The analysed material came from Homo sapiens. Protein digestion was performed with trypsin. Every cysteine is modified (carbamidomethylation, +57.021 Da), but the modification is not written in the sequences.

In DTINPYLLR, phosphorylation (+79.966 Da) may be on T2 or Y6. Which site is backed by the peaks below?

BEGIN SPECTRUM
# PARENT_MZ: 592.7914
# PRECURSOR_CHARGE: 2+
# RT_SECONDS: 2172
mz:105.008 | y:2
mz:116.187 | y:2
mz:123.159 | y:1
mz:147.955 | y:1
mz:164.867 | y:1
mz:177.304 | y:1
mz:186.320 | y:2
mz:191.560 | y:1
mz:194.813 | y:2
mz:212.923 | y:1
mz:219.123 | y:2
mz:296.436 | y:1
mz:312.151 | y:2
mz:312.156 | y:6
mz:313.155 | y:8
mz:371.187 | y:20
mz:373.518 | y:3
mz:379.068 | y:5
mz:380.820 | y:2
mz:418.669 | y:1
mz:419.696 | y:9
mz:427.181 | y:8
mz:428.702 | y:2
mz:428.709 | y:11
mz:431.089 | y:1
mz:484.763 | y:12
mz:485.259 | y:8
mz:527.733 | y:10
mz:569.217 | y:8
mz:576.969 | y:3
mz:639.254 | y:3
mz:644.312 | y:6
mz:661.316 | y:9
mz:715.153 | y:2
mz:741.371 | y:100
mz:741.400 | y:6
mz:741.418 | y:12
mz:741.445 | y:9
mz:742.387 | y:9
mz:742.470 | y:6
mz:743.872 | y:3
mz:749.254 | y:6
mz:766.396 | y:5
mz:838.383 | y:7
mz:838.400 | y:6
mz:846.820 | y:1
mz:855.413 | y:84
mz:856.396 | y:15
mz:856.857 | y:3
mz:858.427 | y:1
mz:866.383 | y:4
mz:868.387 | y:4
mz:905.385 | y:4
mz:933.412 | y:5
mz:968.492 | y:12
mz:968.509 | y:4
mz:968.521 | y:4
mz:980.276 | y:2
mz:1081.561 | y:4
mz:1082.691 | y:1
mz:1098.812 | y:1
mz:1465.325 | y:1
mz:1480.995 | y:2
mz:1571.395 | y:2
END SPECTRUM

The site turns out to be Y6: DTINPY[+79.9663]LLR. y5++ at 371.187, y5+ at 741.371 and y6+ at 855.413 can be matched with the modification on Y6, but not with it on T2.

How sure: very strong
Fragment matches:
644.312  y4+
741.371  y5+
371.187  y5++
855.413  y6+
968.492  y7+
838.383  y6-NH3+
419.696  y6-NH3++
312.156  b3-H2O+
427.181  b4-NH3+